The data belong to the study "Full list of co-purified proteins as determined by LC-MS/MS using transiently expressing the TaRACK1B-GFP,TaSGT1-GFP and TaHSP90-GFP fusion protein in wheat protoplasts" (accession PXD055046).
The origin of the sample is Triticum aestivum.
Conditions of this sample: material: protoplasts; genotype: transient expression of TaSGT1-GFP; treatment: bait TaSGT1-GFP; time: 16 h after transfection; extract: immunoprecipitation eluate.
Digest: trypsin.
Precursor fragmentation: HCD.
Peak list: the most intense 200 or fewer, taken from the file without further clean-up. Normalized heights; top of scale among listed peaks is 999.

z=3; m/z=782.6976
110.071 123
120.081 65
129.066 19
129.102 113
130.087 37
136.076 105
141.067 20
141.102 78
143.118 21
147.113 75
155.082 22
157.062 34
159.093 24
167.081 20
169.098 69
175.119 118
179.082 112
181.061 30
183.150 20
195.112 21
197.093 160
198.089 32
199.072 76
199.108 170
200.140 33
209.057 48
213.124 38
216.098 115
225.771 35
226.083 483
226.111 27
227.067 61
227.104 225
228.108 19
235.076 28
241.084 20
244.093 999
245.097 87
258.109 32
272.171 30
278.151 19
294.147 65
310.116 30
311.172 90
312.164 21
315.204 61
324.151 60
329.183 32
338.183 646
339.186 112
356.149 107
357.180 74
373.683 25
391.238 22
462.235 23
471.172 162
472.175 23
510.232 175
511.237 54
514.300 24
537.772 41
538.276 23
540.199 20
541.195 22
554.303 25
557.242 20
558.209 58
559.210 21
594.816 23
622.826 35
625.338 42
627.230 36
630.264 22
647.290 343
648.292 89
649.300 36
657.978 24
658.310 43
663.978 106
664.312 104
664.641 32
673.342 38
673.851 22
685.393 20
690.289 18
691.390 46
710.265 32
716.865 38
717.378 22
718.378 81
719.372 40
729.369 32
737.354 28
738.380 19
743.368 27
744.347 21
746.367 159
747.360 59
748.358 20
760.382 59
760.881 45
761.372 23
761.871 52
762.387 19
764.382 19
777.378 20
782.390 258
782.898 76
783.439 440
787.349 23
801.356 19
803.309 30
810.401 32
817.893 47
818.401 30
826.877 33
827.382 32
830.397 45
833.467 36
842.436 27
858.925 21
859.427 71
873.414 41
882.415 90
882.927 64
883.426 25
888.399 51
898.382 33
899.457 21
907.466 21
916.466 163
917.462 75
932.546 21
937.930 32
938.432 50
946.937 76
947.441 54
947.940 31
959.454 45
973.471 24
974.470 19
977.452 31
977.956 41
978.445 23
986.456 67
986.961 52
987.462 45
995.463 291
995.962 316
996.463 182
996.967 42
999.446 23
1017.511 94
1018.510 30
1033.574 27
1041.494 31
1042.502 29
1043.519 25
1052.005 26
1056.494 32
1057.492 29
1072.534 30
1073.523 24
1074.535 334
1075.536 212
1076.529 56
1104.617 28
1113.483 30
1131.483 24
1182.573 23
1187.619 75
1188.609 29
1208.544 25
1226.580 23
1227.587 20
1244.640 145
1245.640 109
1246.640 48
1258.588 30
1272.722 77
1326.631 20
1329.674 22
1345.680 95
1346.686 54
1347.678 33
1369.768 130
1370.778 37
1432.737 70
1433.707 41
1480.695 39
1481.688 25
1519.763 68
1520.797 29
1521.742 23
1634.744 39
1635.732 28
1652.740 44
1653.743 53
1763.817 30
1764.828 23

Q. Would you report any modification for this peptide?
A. None to report.

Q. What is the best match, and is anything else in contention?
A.
  ENIPEEDSSTGLGTGLVHGDYR 0.99

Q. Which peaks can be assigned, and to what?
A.
- 110.071: imm. H
- 136.076: imm. Y
- 175.119: y1
- 199.108: internal PE-28
- 216.098: a2
- 226.083: b2-18
- 227.067: b2-17
- 227.104: internal PE
- 228.108: internal PE iso1
- 244.093: b2
- 245.097: b2 iso1
- 310.116: internal HGD
- 324.151: y5(2+)
- 329.183: a3
- 338.183: y2
- 339.186: y2 iso1
- 356.149: internal PEE
- 357.180: b3
- 373.683: y6(2+)
- 471.172: internal PEED
- 472.175: internal PEED iso1
- 510.232: y4
- 511.237: y4 iso1
- 537.772: y10(2+)
- 538.276: y10(2+) iso1
- 558.209: internal PEEDS
- 559.210: internal PEEDS iso1
- 622.826: y12(2+)
- 630.264: y5-17
- 647.290: y5
- 648.292: y5 iso1
- 649.300: y5 iso2
- 663.978: y19(3+)
- 664.312: y19(3+) iso1
- 673.342: y13(2+)
- 716.865: y14(2+)
- 746.367: y6
- 760.382: y15(2+)
- 760.881: y15(2+) iso1
- 817.893: y16(2+)
- 818.401: y16(2+) iso1
- 873.414: y17-18(2+)
- 882.415: y17(2+)
- 916.466: y8
- 917.462: y8 iso1
- 937.930: y18-18(2+)
- 938.432: b19-18(2+)
- 946.937: y18(2+)
- 947.441: y18(2+) iso1
- 947.940: y18(2+) iso2
- 986.456: y19-18(2+)
- 986.961: y19-18(2+) iso1
- 987.462: y19-18(2+) iso2
- 995.463: y19(2+)
- 995.962: y19(2+) iso1
- 996.463: y19(2+) iso2
- 996.967: y19(2+) iso3
- 1017.511: y9
- 1018.510: y9 iso1
- 1052.005: y20(2+)
- 1074.535: y10
- 1075.536: y10 iso1
- 1187.619: y11
- 1244.640: y12
- 1245.640: y12 iso1
- 1246.640: y12 iso2
- 1345.680: y13
- 1346.686: y13 iso1
- 1519.763: y15
- 1763.817: y17
- 1764.828: y17 iso1